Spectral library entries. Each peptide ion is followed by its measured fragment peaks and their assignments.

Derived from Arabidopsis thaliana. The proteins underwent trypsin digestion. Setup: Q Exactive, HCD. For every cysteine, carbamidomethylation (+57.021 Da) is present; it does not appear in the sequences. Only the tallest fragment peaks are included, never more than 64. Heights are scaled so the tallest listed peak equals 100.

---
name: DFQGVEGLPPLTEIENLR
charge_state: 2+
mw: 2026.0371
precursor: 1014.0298
masses: [101.071, 120.081, 129.102, 136.076, 157.097, 173.427, 173.445, 175.119, 183.149, 186.088, 201.124, 211.144, 212.104, 215.139, 229.118, 235.108, 240.135, 257.162, 263.103, 263.140, 268.128, 276.134, 280.131, 285.156, 286.139, 288.203, 333.155, 361.151, 391.158, 397.170, 402.244, 414.204, 415.187, 428.251, 431.157, 448.183, 454.193, 459.225, 469.229, 502.231, 516.245, 519.258, 538.289, 547.252, 571.277, 591.333, 615.313, 644.378, 676.298, 716.303, 733.316, 773.418, 780.420, 828.393, 846.405, 874.464, 1084.604, 1163.644, 1164.636, 1165.625, 1181.653, 1351.755, 1352.775, 1480.803]
heights: [8, 12, 4, 5, 2, 25, 2, 5, 6, 8, 4, 4, 2, 6, 5, 22, 5, 2, 9, 8, 6, 10, 4, 5, 8, 2, 3, 13, 11, 8, 9, 5, 5, 2, 2, 37, 2, 6, 2, 4, 10, 7, 2, 10, 2, 24, 5, 10, 4, 4, 9, 4, 2, 5, 6, 10, 8, 4, 5, 2, 100, 5, 2, 2]
ann: ["immonium Q", "immonium F", "int(GV-28)", null, "int(GV)", null, null, "y1", "int(LP-28)", "int(QG)", "int(VE-28)", "int(LP)", null, "int(LT)", "int(VE)", "a2", null, null, "b2", null, "int(GVE-18)", "int(FQ)", null, "int(QGV)", "int(GVE)", "y2", "int(FQG)", null, "b3", null, "y3", null, null, null, "b4-17", "b4", null, null, null, null, null, "a5", "int(PPLTE)", "b5", null, "y10^2", null, "y5", "b6", null, "b7", "y6", null, "b8-18", "b8", "y7", "y9", "y10-18", "y10-17", null, "y10", "y12", null, "y13"]
Match confidence: confident

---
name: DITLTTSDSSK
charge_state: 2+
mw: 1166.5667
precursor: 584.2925
masses: [101.071, 102.055, 120.081, 129.103, 130.087, 136.076, 147.113, 157.134, 159.077, 173.437, 185.129, 186.092, 187.145, 201.124, 203.067, 215.140, 226.119, 229.119, 243.133, 244.095, 244.128, 249.124, 261.156, 274.104, 277.119, 284.167, 289.164, 294.180, 303.203, 312.156, 313.153, 321.177, 330.167, 331.125, 331.165, 342.130, 345.214, 348.188, 402.202, 412.185, 413.165, 430.195, 436.205, 442.157, 461.276, 511.250, 523.235, 543.282, 560.339, 612.353, 624.285, 638.389, 671.381, 688.409, 707.319, 723.385, 725.333, 746.422, 794.406, 803.428, 838.418, 890.461, 939.466, 1019.505]
heights: [7, 8, 100, 16, 5, 3, 13, 9, 4, 4, 4, 12, 15, 63, 4, 16, 5, 15, 4, 5, 4, 70, 11, 15, 26, 4, 4, 5, 4, 15, 4, 9, 9, 14, 3, 6, 11, 30, 3, 6, 5, 14, 4, 5, 23, 4, 9, 4, 9, 4, 13, 20, 5, 7, 4, 4, 34, 6, 10, 6, 12, 36, 20, 6]
ann: [null, null, null, "y1-18", "y1-17", null, "y1", null, null, null, null, null, null, "a2", null, null, null, "b2", null, null, null, null, null, null, null, null, null, null, null, "b3-18", null, "y3", "b3", null, null, null, null, null, null, null, null, null, "y4", null, null, null, "y5", null, null, null, "y6", null, null, null, "y7-18", null, "y7", null, null, null, "y8", null, "y9", null]
Match confidence: confident

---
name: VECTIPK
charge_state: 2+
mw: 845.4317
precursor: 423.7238
masses: [102.055, 120.081, 123.989, 125.985, 129.066, 129.103, 130.087, 133.043, 136.076, 147.113, 158.092, 166.087, 171.150, 173.430, 175.119, 178.054, 183.113, 185.056, 187.071, 187.144, 193.000, 195.040, 201.124, 202.083, 210.026, 211.108, 212.021, 213.051, 215.139, 226.155, 229.117, 230.078, 244.074, 244.166, 249.160, 262.087, 268.093, 277.119, 282.109, 286.152, 300.119, 304.162, 344.092, 357.161, 357.250, 361.198, 373.119, 391.129, 401.217, 416.262, 448.232, 460.289, 487.300, 490.262, 562.274, 602.269, 603.351, 604.345, 616.380, 618.334, 619.296, 647.334, 682.317, 747.375]
heights: [11, 7, 8, 6, 7, 9, 4, 3, 21, 10, 3, 3, 4, 5, 24, 4, 21, 5, 4, 3, 3, 3, 32, 3, 100, 4, 88, 3, 4, 7, 7, 12, 7, 44, 7, 5, 5, 6, 4, 3, 3, 4, 3, 4, 4, 4, 9, 7, 3, 11, 8, 8, 11, 5, 3, 10, 4, 4, 5, 12, 23, 5, 3, 6]
ann: ["immonium E", null, null, null, null, "y1-18", "y1-17", "immonium C(cam)", null, "y1", null, null, null, null, null, null, null, null, null, null, null, null, "a2", null, null, "b2-18", null, null, null, "y2-18", "b2", null, null, "y2", null, null, null, null, null, null, null, null, null, null, "y3", null, null, null, null, null, null, null, null, null, null, null, null, null, null, "y5", null, null, "b6-18", "y6"]
Match confidence: confident

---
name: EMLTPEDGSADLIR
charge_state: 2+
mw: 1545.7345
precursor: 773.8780
masses: [120.081, 129.103, 130.087, 136.076, 147.113, 155.082, 167.082, 169.134, 171.113, 172.108, 173.437, 175.120, 182.092, 185.092, 187.145, 197.129, 198.088, 199.108, 200.103, 201.124, 215.139, 216.098, 226.119, 227.102, 233.096, 243.080, 253.130, 254.152, 260.198, 261.091, 269.114, 282.145, 299.172, 300.151, 331.234, 342.128, 343.163, 356.164, 365.183, 374.175, 383.191, 399.224, 401.288, 439.201, 447.230, 457.211, 470.261, 475.222, 478.309, 516.310, 536.768, 587.293, 607.323, 674.379, 731.407, 846.435, 847.428, 871.534, 975.475, 1031.596, 1032.593, 1033.555, 1072.530, 1173.577]
heights: [8, 6, 5, 32, 10, 8, 8, 8, 6, 10, 11, 13, 8, 16, 9, 8, 6, 9, 18, 5, 20, 6, 6, 14, 36, 9, 5, 7, 6, 45, 9, 7, 15, 8, 5, 7, 8, 11, 8, 16, 6, 5, 19, 7, 7, 16, 6, 8, 7, 9, 27, 6, 5, 6, 39, 30, 8, 9, 14, 14, 17, 9, 100, 11]
ann: [null, null, null, null, null, null, null, null, "int(TP-28)", null, null, "y1", null, null, "int(LT-28)", "int(LT-18)", "int(GSA-18)", "int(TP)", null, null, "int(LT)", "int(GSA)", null, "int(PE)", "a2", "b2-18", null, null, null, "b2", null, null, null, null, null, "int(PED)", null, "b3-18", null, "b3", null, null, "y3", null, "a4", "b4-18", null, "b4", null, "y4", "y10^2", "y11^2", null, "y6", "y7", "y8", null, null, "y9", null, null, null, "y10", "y11"]
Match confidence: confident

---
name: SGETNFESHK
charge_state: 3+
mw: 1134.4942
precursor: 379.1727
masses: [102.055, 110.072, 117.066, 120.081, 124.040, 129.066, 129.103, 130.050, 130.087, 140.071, 141.066, 145.061, 147.113, 156.077, 159.077, 167.081, 171.077, 175.120, 179.094, 185.093, 187.072, 195.075, 197.057, 197.104, 207.088, 208.072, 213.088, 216.099, 225.099, 231.099, 234.125, 243.110, 256.093, 266.162, 270.109, 274.103, 283.105, 284.173, 288.119, 298.098, 308.137, 309.119, 318.121, 318.159, 327.131, 336.130, 339.131, 353.195, 354.142, 357.143, 371.205, 408.147, 426.159, 443.184, 464.227, 473.216, 482.237, 500.248, 519.223, 629.306, 647.318, 744.337, 761.361, 862.410]
heights: [34, 52, 27, 100, 6, 7, 12, 5, 11, 13, 24, 26, 14, 13, 29, 5, 5, 6, 5, 12, 25, 7, 6, 11, 5, 7, 14, 12, 47, 4, 5, 10, 6, 20, 6, 9, 4, 28, 5, 7, 4, 5, 5, 5, 4, 13, 5, 8, 14, 6, 37, 5, 5, 7, 6, 5, 22, 24, 4, 5, 22, 8, 9, 5]
ann: ["immonium E", "immonium H", "a2", "immonium F", null, null, "y1-18", null, "y1-17", null, null, "b2", "y1", null, "int(GE-28)", null, null, null, null, null, "int(GE)", null, null, "int(SH-28)", "int(SH-18)", null, "int(ET-18)", "int(TN)", "int(SH)", "int(ET)", null, null, "b3-18", "y2-18", "int(GET-18)", "b3", null, "y2", "int(GET)", null, null, null, null, null, null, "int(ESH-18)", null, "y3-18", "int(ESH)", "b4-18", "y3", null, null, null, null, null, "y4-18", "y4", null, "y5-18", "y5", "y6-17", "y6", "y7"]
Match confidence: confident